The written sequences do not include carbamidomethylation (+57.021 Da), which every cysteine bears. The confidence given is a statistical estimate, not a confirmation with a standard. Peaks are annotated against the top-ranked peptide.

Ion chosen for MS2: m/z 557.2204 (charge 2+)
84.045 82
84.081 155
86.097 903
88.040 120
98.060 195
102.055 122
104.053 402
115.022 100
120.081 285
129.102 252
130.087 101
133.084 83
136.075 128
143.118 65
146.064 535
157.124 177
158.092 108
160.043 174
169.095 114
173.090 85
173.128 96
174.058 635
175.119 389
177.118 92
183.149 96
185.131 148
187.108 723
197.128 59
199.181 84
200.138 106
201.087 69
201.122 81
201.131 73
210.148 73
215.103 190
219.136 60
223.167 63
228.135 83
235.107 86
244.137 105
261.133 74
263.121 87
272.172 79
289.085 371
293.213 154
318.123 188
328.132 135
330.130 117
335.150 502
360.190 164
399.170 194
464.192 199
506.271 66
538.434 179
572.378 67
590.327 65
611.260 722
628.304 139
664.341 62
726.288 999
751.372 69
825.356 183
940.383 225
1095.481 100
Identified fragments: y1 +R (175.119), y2 +C (335.150), y3 +E (464.192), y4 +F (611.260), y5 +D (726.288), y6 +V (825.356), y7 +D (940.383), b1 +[+42.0106]-M (174.058), b2 +D (289.085), y1-NH3 (158.092), y2-NH3 (318.123), a1 (146.064), int DV-CO (187.108), int DV (215.103), int DVD (330.130), immonium E-H2O (84.045), immonium D (88.040), immonium E (102.055), immonium M (104.053), immonium F (120.081)
Possible peptides:
- [+42.0106]-MDVDFECR, confident
Chemical formula: C45H68N12O17S2
Precursor mass error: -0.4 ppm
Neutral mass: 1112.426 Da

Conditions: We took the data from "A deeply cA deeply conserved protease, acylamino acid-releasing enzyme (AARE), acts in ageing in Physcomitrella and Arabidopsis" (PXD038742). The sample: organism: Physcomitrella patens. The enzyme used for digestion was trypsin. Spectrometer: Q Exactive.